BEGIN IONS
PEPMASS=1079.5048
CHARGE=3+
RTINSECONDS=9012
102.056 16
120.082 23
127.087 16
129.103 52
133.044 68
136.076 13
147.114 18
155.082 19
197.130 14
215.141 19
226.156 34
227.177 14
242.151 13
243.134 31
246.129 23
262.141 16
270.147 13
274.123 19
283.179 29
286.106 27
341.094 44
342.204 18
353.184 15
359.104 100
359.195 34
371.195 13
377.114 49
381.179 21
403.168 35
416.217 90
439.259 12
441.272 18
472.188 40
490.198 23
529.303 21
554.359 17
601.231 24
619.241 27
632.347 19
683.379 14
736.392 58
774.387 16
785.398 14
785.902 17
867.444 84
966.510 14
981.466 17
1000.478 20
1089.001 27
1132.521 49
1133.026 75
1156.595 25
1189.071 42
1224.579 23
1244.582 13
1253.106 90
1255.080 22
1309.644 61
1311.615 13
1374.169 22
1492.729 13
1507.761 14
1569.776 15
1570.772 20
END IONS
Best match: ESC[Carbamidomethyl]LELGALSSEEFDQWVRPENMIGPKD (99%)
Error: +3.8 ppm | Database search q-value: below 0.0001 | Order taken from the database: E1-C3, S11-D15, Q16-V18, P20-E21, N22-M23, K27-D28
Matched peaks: a1+ (102.056) | Imm-F (120.082) | GP-CO internal (127.087) | Imm-C(cam) (133.044) | GP internal (155.082) | LE-CO internal (215.141) | PK internal (226.156) | LGA internal (242.151) | LE internal (243.134) | C[Carbamidomethyl]L-CO internal (246.129) | y2+ (262.141) | C[Carbamidomethyl]L internal (274.123) | GPK internal (283.179) | b3-H2O+ (359.104) | y3+ (359.195) | ELGA internal (371.195) | b3+ (377.114) | C[Carbamidomethyl]LE internal (403.168) | y4+ (416.217) | b4-H2O+ (472.188) | b4+ (490.198) | y5+ (529.303) | b5-H2O+ (601.231) | b5+ (619.241) | y7+ (774.387) | y13++ (785.398) | y13++ iso1 (785.902) | y9+ (1000.478) | y18++ (1089.001) | y19++ (1132.521) | y19++ iso1 (1133.026) | y10+ (1156.595) | y20++ (1189.071) | y21++ (1224.579) | y22-NH3++ (1244.582) | y22++ (1253.106) | y23++ (1309.644) | y24++ (1374.169) | y13+ (1569.776) | y13+ iso1 (1570.772)

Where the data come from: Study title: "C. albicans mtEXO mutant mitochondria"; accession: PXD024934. The sample material stems from Candida albicans. Sample conditions: material: isolated mitochondria; extract: FASP trypsin digest. Cleavage enzyme: trypsin. Run on LTQ Orbitrap Elite, fragmented with HCD.